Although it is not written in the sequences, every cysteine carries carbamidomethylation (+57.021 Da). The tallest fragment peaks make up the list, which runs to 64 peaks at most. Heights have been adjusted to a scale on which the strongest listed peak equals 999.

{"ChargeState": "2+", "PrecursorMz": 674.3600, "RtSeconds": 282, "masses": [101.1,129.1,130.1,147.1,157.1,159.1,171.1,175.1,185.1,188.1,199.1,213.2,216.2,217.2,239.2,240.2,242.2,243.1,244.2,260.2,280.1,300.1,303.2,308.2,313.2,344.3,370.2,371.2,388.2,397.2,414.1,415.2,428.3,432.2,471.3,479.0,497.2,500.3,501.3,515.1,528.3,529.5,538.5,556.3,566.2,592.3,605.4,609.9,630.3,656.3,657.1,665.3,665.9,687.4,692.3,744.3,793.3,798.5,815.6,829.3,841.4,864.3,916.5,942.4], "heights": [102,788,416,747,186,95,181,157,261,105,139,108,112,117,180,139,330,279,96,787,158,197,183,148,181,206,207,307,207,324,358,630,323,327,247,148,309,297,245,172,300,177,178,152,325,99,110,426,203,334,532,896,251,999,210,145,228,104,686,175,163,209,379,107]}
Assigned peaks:
- y1, 147.1
- y2, 260.2
- y3, 388.2
- y4, 501.3
- y5, 630.3
- y6, 687.4
- y6²⁺, 344.3
- y7, 815.6
- y8, 916.5
- y10²⁺, 566.2
- y11²⁺, 609.9
- b2, 217.2
- b4, 432.2
- y1-H2O, 129.1
- y2-H2O, 242.2
- y3-H2O, 370.2
- y7-NH3, 798.5
- b2-H2O, 199.1
- b3-H2O, 313.2
- b4-H2O, 414.1
- b8-H2O, 829.3
- b9-H2O, 942.4
- a3, 303.2
- b4-NH3 or b8-H2O²⁺, 415.2
- precursor-H2O²⁺, 665.3
Match: ESNTTKGELQLK (confidence 0.99)
Mods: none
Molecular formula: C56H98N16O22
Calculated monoisotopic mass: 1346.7042 Da
Precursor error: +1.0 ppm
Backbone bonds with an ion: 10 of 11
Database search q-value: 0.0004
Precursor neutral mass: 1346.705 Da
Stretches of unproven order: N3-T4

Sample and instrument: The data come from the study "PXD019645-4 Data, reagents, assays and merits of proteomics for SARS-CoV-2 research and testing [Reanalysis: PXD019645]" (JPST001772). Digest: trypsin. Spectra from Orbitrap Fusion Lumos. Fragment tolerance: 0.5 m/z.